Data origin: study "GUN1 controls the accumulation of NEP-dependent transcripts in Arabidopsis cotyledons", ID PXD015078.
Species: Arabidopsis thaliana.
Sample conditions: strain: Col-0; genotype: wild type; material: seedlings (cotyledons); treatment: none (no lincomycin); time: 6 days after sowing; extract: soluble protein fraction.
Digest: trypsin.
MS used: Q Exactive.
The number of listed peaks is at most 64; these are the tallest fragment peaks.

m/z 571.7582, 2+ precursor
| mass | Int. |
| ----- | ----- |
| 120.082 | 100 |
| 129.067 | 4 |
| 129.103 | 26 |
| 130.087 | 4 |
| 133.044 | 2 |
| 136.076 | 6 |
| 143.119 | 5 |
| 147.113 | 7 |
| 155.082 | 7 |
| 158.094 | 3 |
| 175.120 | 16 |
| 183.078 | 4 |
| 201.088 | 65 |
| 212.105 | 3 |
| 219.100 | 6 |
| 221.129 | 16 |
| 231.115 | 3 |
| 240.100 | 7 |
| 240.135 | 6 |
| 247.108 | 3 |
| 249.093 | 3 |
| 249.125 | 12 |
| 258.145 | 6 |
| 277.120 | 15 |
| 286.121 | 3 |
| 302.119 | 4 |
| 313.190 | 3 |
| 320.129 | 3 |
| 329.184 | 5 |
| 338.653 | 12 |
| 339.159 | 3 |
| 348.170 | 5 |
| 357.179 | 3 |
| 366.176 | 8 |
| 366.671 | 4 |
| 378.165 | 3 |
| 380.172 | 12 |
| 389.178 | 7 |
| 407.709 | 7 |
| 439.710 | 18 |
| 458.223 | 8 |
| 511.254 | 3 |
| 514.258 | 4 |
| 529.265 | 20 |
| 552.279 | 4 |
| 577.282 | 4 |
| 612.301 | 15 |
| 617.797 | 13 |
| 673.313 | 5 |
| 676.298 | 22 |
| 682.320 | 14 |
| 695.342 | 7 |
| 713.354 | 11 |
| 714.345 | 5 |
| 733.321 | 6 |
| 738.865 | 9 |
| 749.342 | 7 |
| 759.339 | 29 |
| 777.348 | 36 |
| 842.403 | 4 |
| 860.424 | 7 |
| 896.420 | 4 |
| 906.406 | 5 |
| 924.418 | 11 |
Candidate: KEAEAM[+15.9949]TFEA
Match probability: 99%
PTMs: oxidation on M6; Chemical formula: C48H75N11O19S; Mass error: +5.0 ppm; Bond coverage: 7 of 9; Order not shown by the fragments: K1-E2, E9-A10
Annotation:
y_2	219.100
b_2	258.145
b_3	329.184
b_4	458.223
b_5	529.265
b_6	676.298
b_6²⁺	338.653
b_7	777.348
b_7²⁺	389.178
b_8	924.418
y_2-H2O	201.088
b_2-H2O	240.135
b_5-H2O	511.254
b_6-CH4SO	612.301
b_7-CH4SO	713.354
b_7-H2O	759.339
b_7-H2O²⁺	380.172
b_8-CH4SO	860.424
b_8-H2O	906.406
a_8	896.420
internal-TF-CO	221.129
internal-TF-H2O	231.115
internal-M[+15.9949]T	249.093
internal-TF	249.125
internal-FE	277.120
internal-AM[+15.9949]T-H2O	302.119
internal-AM[+15.9949]T	320.129
internal-TFE	378.165
F immonium	120.082